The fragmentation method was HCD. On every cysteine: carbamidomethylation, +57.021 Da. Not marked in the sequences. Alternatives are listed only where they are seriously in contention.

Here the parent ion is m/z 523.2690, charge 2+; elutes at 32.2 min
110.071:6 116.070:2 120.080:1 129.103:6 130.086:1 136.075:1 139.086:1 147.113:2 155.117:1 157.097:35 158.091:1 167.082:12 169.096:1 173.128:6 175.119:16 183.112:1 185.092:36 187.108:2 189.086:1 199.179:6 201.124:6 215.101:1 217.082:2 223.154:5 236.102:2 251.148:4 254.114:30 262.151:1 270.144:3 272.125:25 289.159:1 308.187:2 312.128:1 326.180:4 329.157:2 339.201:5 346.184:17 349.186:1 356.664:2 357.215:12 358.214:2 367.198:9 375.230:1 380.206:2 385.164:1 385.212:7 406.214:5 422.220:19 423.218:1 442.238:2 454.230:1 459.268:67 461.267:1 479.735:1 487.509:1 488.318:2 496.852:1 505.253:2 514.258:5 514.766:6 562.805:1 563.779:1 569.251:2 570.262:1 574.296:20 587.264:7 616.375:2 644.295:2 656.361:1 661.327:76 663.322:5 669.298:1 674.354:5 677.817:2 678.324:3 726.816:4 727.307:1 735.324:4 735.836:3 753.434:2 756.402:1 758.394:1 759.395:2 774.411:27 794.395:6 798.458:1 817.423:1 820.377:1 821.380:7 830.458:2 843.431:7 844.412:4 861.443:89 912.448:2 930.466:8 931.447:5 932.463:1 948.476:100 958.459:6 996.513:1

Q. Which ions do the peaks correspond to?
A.
y1 +R: 175.119
y2 +N: 289.159
y3 +G: 346.184
y4 +I: 459.268
y5 +D: 574.296
y6 +S: 661.327
y7 +L: 774.411
y8 +S: 861.443
y9 +S: 948.476
b2 +PS: 185.092
b3 +S: 272.125
b4 +L: 385.212
b6 +SD: 587.264
y1-NH3: 158.091
y3-NH3: 329.157
y4-NH3: 442.238
y6-NH3: 644.295
y7-H2O: 756.402
y8-H2O: 843.431
y8-NH3: 844.412
y8-H2O++: 422.220
y9-H2O: 930.466
y9-NH3: 931.447
b2-H2O: 167.082
b3-H2O: 254.114
b4-H2O: 367.198
b5-H2O: 454.230
a2: 157.097
a4: 357.215
parent-H2O++: 514.258
SL-CO internal: 173.128
SL-H2O internal: 183.112
SL internal: 201.124

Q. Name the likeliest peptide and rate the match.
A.
* PSSLSDIGNR 0.99

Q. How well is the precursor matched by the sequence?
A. Calc. m/z 523.2673, error +3.3 ppm.

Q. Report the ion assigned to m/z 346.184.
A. The annotation at m/z 346.184 is y3, which stands for the last 3 residues (GNR), charge 1+.

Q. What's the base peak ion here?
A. The ion y9 accounts for m/z 948.476: the last 9 residues (SSLSDIGNR), charge 1+.

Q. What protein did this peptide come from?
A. Voltage-dependent L-type calcium channel subunit beta-3 (CACNB3, P54284), residues 141 to 150.